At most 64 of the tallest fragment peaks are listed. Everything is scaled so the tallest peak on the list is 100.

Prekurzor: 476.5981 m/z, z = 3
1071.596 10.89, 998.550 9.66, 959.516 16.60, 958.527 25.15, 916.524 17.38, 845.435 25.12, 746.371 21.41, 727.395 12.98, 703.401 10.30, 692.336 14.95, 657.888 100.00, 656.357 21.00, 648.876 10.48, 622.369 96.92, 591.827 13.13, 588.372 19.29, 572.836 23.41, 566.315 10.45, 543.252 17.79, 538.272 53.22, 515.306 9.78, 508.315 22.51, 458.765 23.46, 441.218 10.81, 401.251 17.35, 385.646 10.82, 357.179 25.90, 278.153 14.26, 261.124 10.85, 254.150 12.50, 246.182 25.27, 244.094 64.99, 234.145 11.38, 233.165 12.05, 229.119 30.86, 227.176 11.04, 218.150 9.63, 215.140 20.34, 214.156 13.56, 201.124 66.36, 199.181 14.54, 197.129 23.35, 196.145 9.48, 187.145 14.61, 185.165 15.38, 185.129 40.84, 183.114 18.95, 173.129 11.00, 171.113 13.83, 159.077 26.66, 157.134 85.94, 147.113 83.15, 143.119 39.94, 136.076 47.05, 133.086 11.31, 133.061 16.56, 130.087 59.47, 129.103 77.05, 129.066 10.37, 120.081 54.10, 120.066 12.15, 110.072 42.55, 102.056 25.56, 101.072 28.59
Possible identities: {"IDQILVAHPYMK": "99%"}
PTMs: none
Elemental formula: C66H106N16O17S
Monoisotopic mass: 1426.7643 Da
Precursor mass error: +5.7 ppm
Taxon: Homo sapiens
Neutral mass: 1426.772 Da
Assignments:
m/z 147.11: y1
m/z 129.10: y1-H2O
m/z 201.12: a2
m/z 130.09: y1-NH3
m/z 538.27: y4
m/z 136.08: immonium Y
m/z 110.07: immonium H
m/z 229.12: b2
m/z 101.07: immonium Q
m/z 357.18: b3
m/z 958.53: y8
m/z 845.44: y7
m/z 746.37: y6
m/z 278.15: y2
m/z 591.83: y10-NH3++
m/z 1071.60: y9
m/z 261.12: y2-NH3
m/z 441.22: y3
m/z 566.32: b5-NH3

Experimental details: The sample was sourced from Homo sapiens. Conditions of this sample: material: colorectal tissue, microdissected cells (FFPE); clinical group: adenoma. Digest: trypsin. Fragmentation used: HCD.